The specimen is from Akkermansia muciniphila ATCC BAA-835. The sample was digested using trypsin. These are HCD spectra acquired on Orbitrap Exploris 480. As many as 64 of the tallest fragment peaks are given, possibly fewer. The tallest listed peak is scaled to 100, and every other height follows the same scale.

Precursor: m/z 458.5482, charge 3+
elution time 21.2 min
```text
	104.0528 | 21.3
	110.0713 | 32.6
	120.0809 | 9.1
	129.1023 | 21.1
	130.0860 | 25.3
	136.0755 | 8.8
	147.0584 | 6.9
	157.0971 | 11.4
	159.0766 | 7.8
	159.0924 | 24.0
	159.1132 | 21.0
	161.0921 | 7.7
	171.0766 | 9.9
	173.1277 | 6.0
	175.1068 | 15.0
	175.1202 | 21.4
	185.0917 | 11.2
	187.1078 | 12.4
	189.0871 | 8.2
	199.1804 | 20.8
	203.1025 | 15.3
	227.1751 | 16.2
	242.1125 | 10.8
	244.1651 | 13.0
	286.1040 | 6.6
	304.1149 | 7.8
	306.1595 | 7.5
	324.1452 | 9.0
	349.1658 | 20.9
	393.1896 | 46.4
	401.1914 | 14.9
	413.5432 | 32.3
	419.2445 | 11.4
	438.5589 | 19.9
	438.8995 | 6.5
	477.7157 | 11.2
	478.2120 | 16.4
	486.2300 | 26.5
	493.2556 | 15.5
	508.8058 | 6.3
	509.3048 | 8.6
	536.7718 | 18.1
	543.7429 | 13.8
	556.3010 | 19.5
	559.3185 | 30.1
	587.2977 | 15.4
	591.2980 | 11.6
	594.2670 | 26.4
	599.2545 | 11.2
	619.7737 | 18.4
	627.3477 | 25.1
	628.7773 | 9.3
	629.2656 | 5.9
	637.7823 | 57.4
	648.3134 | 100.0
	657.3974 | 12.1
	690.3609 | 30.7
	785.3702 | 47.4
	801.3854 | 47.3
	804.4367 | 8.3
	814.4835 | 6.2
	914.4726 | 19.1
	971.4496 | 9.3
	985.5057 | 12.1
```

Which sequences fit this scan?
VSTDWHGLEC[Propionamide]R
Match probability: 90%
Next best: none close

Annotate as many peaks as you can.
H immonium: 110.0713
W immonium: 159.0924
a2: 159.1132
internal-ST-28: 161.0921
internal-ST-18: 171.0766
y1: 175.1202
b2: 187.1078
internal-ST: 189.0871
internal-STD-18: 286.1040
internal-STD: 304.1149
internal-WH: 324.1452
y2: 349.1658
y6^2: 393.1896
y7-17^2: 477.7157
y3: 478.2120
y7^2: 486.2300
y8^2: 543.7429
y4: 591.2980
y9^2: 594.2670
y10-18^2: 628.7773
y10-17^2: 629.2656
y10^2: 637.7823
y5: 648.3134
y6: 785.3702
y7: 971.4496

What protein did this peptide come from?
PDZ domain-containing protein (Amuc_2107, B2UPN8), residues 1273 to 1283.

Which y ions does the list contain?
y1, y2, y3, y4, y5, y6, y7, y8, y9 and y10.

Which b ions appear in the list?
b2.